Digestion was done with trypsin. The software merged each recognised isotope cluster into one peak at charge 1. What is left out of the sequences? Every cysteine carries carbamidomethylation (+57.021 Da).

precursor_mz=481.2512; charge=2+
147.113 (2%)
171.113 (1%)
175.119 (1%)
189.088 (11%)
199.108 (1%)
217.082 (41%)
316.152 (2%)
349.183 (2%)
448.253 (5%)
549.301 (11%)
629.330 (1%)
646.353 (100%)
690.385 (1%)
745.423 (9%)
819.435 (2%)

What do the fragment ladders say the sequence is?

Charge 2+ and m/z 481.2512 put the neutral mass of the precursor at 960.488 Da.

y ions read from the C-terminal end; the starting point is water plus a proton (19.018):
y1 175.119: +156.101 = R
y3 349.183: +174.064 = a gap consistent with S + S
y4 448.253: +99.070 = V
y5 549.301: +101.048 = T
y6 646.353: +97.052 = P
y7 745.423: +99.070 = V
What remains between the final y ion and the whole peptide (MH+)? 216.07 = a gap that may be D + T, or E + S (this step gives no order)

b series, read from the N-terminus, starting from a proton (1.007):
b2 217.082: +216.075 = a gap that may be D + T, or E + S (this step gives no order)
b3 316.152: +99.070 = V

Partial sequence: [216.075 Da]VPTV[174.064 Da]R.

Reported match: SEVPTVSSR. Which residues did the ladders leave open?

Gap 216.075 -> SE (216.075)
Gap 174.064 -> SS (174.064)
The peptide's calculated mass is 960.488 Da.

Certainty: high, 99%
Peak labels:
y1: 175.119
y3: 349.183
y4: 448.253
y5: 549.301
y6: 646.353
y7: 745.423
b2: 217.082
b3: 316.152
y6-NH3: 629.330
a2: 189.088
int PT-CO: 171.113
int PT: 199.108